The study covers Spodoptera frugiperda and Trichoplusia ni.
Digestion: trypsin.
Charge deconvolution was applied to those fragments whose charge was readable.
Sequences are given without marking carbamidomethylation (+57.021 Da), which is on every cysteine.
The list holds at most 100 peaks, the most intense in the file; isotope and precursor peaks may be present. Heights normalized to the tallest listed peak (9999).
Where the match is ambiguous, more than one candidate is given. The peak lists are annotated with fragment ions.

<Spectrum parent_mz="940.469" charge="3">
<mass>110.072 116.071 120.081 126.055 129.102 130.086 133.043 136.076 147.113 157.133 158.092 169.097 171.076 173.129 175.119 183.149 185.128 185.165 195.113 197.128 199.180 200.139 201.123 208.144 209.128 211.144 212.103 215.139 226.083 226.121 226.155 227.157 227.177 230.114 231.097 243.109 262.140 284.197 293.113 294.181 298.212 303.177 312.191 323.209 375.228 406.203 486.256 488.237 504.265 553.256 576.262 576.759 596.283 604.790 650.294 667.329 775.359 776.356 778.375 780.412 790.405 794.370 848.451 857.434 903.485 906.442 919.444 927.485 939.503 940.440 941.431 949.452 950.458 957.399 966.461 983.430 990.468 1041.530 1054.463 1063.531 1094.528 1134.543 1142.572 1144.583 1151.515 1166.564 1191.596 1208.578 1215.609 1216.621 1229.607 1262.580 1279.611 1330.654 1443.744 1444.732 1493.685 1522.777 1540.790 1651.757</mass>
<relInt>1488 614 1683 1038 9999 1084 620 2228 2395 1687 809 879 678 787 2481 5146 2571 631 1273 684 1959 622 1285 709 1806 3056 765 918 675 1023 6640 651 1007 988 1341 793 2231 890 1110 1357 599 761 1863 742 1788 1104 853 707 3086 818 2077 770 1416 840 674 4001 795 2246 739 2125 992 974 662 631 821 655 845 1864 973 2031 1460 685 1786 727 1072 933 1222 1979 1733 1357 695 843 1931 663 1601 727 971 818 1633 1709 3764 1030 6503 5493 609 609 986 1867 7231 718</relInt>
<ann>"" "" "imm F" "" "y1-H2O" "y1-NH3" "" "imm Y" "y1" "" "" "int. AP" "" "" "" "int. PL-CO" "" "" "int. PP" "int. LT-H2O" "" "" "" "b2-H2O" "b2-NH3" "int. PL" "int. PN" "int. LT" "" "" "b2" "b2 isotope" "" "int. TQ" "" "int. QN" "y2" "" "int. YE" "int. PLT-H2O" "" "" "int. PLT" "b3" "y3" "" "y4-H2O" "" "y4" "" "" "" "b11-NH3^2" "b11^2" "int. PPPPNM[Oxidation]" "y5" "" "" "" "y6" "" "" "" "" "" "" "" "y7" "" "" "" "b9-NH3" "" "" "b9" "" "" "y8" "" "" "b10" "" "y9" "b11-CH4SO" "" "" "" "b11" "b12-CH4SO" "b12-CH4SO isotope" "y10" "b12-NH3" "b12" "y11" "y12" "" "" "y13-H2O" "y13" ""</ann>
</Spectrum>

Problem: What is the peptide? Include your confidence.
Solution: KPPPPNM[Oxidation]STQNAPLTSTNFLYELDK
ID confidence: 0.99
Also possible: none found

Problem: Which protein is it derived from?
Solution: Protein KTI12 homolog (LOC118279889, A0A9R0E4Q6, Spodoptera frugiperda), residues 184 to 208; it is shared, with other genes numbering 1.